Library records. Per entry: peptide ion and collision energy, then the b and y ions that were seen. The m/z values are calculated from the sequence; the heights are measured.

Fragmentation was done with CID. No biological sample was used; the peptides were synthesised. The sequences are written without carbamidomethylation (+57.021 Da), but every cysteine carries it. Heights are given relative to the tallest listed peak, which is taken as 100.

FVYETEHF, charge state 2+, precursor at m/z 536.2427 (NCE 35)
<peaks>
mz[166.086] = 5 y1
mz[247.144] = 32 b2
mz[303.145] = 5 y2
mz[410.207] = 5 b3
mz[413.174] = 6 y6^2
mz[432.188] = 3 y3
mz[453.703] = 12 b7^2
mz[462.709] = 7 y7^2
mz[640.298] = 1 b5
mz[662.278] = 8 y5
mz[825.341] = 100 y6
mz[906.399] = 5 b7
mz[924.410] = 2 y7
</peaks>

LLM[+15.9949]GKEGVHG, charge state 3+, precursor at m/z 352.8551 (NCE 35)
<peaks>
mz[185.098] = 1 y4^2
mz[213.098] = 3 y2
mz[227.175] = 8 b2
mz[342.177] = 6 y7^2
mz[344.689] = 1 b6^2
mz[369.188] = 2 y4
mz[374.211] = 2 b3
mz[415.695] = 100 y8^2
mz[472.237] = 57 y9^2
mz[498.231] = 2 y5
mz[683.347] = 1 y7
</peaks>

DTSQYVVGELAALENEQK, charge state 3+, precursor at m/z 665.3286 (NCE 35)
<peaks>
mz[217.082] = 4 b2
mz[275.171] = 2 y2
mz[304.114] = 1 b3
mz[324.153] = 1 y5^2
mz[380.695] = 4 y6^2
mz[404.214] = 4 y3
mz[416.214] = 3 y7^2
mz[432.173] = 3 b4
mz[451.733] = 6 y8^2
mz[508.275] = 5 y9^2
mz[518.257] = 21 y4
mz[572.796] = 8 y10^2
mz[595.236] = 10 b5
mz[601.307] = 13 y11^2
mz[647.299] = 100 y5
mz[650.841] = 17 y12^2
mz[694.304] = 11 b6
mz[700.375] = 5 y13^2
mz[760.384] = 23 y6
mz[781.907] = 7 y14^2
mz[793.373] = 16 b7
mz[831.421] = 24 y7
mz[845.936] = 8 y15^2
mz[850.394] = 4 b8
mz[889.452] = 41 y16^2
mz[902.458] = 11 y8
mz[939.976] = 3 y17^2
mz[979.437] = 12 b9
mz[1015.542] = 2 y9
mz[1092.521] = 6 b10
mz[1144.584] = 3 y10
mz[1163.558] = 6 b11
mz[1201.606] = 1 y11
mz[1234.595] = 9 b12
mz[1347.679] = 3 b13
</peaks>

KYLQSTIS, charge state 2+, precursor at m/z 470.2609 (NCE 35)
<peaks>
mz[219.134] = 11 y2
mz[292.166] = 4 b2
mz[320.182] = 3 y3
mz[361.198] = 7 b6^2
mz[405.250] = 18 b3
mz[407.214] = 29 y4
mz[417.740] = 85 b7^2
mz[533.308] = 35 b4
mz[535.272] = 15 y5
mz[620.340] = 6 b5
mz[648.356] = 4 y6
mz[721.388] = 39 b6
mz[811.420] = 3 y7
mz[834.472] = 100 b7
</peaks>

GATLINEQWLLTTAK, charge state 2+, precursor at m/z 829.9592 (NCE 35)
<peaks>
mz[319.198] = 14 y3
mz[343.198] = 9 b4
mz[420.245] = 38 y4
mz[456.282] = 16 b5
mz[533.329] = 33 y5
mz[545.301] = 3 y9^2
mz[570.325] = 3 b6
mz[646.413] = 24 y6
mz[658.864] = 4 y11^2
mz[699.367] = 7 b7
mz[715.406] = 8 y12^2
mz[765.930] = 8 y13^2
mz[801.448] = 4 y14^2
mz[832.493] = 2 y7
mz[960.551] = 32 y8
mz[1013.505] = 9 b9
mz[1089.594] = 26 y9
mz[1126.589] = 16 b10
mz[1203.637] = 100 y10
mz[1239.673] = 22 b11
mz[1316.721] = 30 y11
mz[1340.721] = 13 b12
mz[1429.805] = 3 y12
mz[1441.769] = 3 b13
mz[1512.806] = 2 b14
</peaks>

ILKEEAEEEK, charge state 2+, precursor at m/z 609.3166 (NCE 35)
<peaks>
mz[227.175] = 4 b2
mz[276.155] = 9 y2
mz[355.270] = 2 b3
mz[405.198] = 4 y3
mz[484.313] = 10 b4
mz[496.233] = 100 y8^2
mz[534.241] = 4 y4
mz[552.775] = 35 y9^2
mz[613.356] = 3 b5
mz[684.393] = 3 b6
mz[734.320] = 21 y6
mz[813.435] = 6 b7
mz[863.363] = 57 y7
mz[942.478] = 12 b8
mz[991.458] = 43 y8
mz[1071.520] = 6 b9
mz[1104.542] = 3 y9
</peaks>

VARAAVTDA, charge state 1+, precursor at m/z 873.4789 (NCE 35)
<peaks>
mz[327.214] = 2 b3
mz[469.288] = 1 b5
mz[568.357] = 2 b6
mz[669.404] = 3 b7
mz[703.373] = 2 y7
mz[784.431] = 100 b8
</peaks>

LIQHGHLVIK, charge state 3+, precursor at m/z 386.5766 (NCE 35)
<peaks>
mz[147.113] = 6 y1
mz[227.175] = 29 b2
mz[260.197] = 6 y2
mz[305.208] = 10 y5^2
mz[333.719] = 13 y6^2
mz[343.690] = 16 b6^2
mz[359.265] = 6 y3
mz[400.232] = 10 b7^2
mz[402.248] = 32 y7^2
mz[449.767] = 32 b8^2
mz[466.277] = 61 y8^2
mz[472.349] = 13 y4
mz[492.293] = 3 b4
mz[506.309] = 19 b9^2
mz[522.819] = 100 y9^2
mz[666.430] = 10 y6
mz[803.489] = 3 y7
</peaks>

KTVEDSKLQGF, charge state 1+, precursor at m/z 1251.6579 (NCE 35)
<peaks>
mz[458.261] = 2 b4
mz[464.250] = 1 y4
mz[573.288] = 10 b5
mz[592.345] = 5 y5
mz[660.320] = 6 b6
mz[679.377] = 28 y6
mz[788.415] = 42 b7
mz[794.404] = 10 y7
mz[901.499] = 46 b8
mz[923.447] = 6 y8
mz[1022.515] = 7 y9
mz[1029.557] = 100 b9
mz[1086.579] = 35 b10
mz[1123.563] = 12 y10
</peaks>

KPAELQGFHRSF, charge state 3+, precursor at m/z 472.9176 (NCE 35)
<peaks>
mz[166.086] = 2 y1
mz[226.155] = 2 b2
mz[253.118] = 1 y2
mz[273.643] = 5 y4^2
mz[347.177] = 3 y5^2
mz[362.703] = 1 b7^2
mz[375.688] = 7 y6^2
mz[409.219] = 9 y3
mz[426.235] = 3 b4
mz[436.237] = 1 b8^2
mz[439.717] = 2 y7^2
mz[496.259] = 5 y8^2
mz[504.767] = 1 b9^2
mz[539.319] = 7 b5
mz[546.278] = 16 y4
mz[560.780] = 6 y9^2
mz[582.817] = 1 b10^2
mz[596.299] = 12 y10^2
mz[626.333] = 9 b11^2
mz[644.825] = 100 y11^2
mz[667.377] = 2 b6
mz[693.347] = 3 y5
mz[724.399] = 3 b7
mz[750.368] = 12 y6
mz[878.427] = 2 y7
mz[991.511] = 1 y8
</peaks>

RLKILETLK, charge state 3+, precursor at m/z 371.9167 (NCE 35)
<peaks>
mz[147.113] = 27 y1
mz[199.647] = 24 b3^2
mz[245.647] = 2 y4^2
mz[256.189] = 38 b4^2
mz[260.197] = 9 y2
mz[270.192] = 15 b2
mz[302.189] = 16 y5^2
mz[312.731] = 20 b5^2
mz[358.731] = 31 y6^2
mz[361.245] = 29 y3
mz[377.253] = 3 b6^2
mz[398.287] = 100 b3
mz[422.779] = 2 y7^2
mz[427.777] = 18 b7^2
mz[479.321] = 2 y8^2
mz[484.319] = 32 b8^2
mz[490.287] = 72 y4
mz[511.371] = 29 b4
mz[603.371] = 70 y5
mz[624.456] = 5 b5
mz[716.455] = 6 y6
mz[753.498] = 7 b6
mz[854.546] = 3 b7
</peaks>

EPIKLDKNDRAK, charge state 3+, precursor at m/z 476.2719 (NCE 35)
<peaks>
mz[302.164] = 18 y5^2
mz[366.212] = 100 y6^2
mz[374.251] = 9 y3
mz[423.725] = 9 y7^2
mz[480.267] = 9 y8^2
mz[489.278] = 5 y4
mz[544.315] = 14 y9^2
mz[600.857] = 9 y10^2
mz[603.321] = 14 y5
mz[640.852] = 68 b11^2
mz[649.383] = 23 y11^2
</peaks>